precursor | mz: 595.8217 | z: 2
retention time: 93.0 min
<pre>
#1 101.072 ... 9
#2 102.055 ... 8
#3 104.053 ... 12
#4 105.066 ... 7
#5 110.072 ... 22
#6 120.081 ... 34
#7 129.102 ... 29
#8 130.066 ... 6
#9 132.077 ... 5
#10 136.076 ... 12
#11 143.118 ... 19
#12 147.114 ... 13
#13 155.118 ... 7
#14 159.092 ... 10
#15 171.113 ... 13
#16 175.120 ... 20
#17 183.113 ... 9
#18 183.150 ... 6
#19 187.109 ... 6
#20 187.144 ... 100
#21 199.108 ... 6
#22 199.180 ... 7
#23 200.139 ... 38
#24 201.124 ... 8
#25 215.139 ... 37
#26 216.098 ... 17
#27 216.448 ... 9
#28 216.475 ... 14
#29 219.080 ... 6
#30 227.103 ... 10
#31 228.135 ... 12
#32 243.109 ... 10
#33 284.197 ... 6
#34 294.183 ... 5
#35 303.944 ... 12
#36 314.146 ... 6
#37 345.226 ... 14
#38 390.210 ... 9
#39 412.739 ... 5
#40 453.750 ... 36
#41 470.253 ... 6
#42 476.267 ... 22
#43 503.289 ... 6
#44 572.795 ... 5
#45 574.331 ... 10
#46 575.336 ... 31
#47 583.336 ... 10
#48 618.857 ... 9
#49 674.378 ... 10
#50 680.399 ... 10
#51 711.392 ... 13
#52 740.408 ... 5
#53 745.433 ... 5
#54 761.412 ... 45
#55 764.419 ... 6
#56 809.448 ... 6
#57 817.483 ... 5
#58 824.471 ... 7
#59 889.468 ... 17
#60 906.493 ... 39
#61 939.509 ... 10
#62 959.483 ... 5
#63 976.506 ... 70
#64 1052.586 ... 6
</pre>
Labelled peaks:
101.072 imm. Q
104.053 imm. M
159.092 imm. W
175.120 y1
187.144 a2
215.139 b2
345.226 y3
476.267 y4
575.336 y5
761.412 y6
889.468 y7
959.483 y8-NH3
976.506 y8
Peptide: TLSQWVMGIR
Estimated probability: 99%
Mods: none | Formula: C53H87N15O14S | Monoisotopic mass: 1189.6278 Da | Mass error: +0.9 ppm | Explained intensity: 41% | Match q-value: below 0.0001 | Protein match: Amyloid beta A4 precursor protein-binding family B member 1-interacting protein (Apbb1ip, Q8R5A3) | Taxon: Mus musculus | Order taken from the database: T1-L2, G8-I9

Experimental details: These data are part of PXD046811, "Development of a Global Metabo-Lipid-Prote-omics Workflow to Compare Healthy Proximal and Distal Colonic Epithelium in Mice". In terms of species, the sample is from Mus musculus. Experimental condition: genotype: wild type; health: healthy. Proteolytic enzyme: trypsin. The instrument was Q Exactive HF-X, and the fragmentation method was HCD.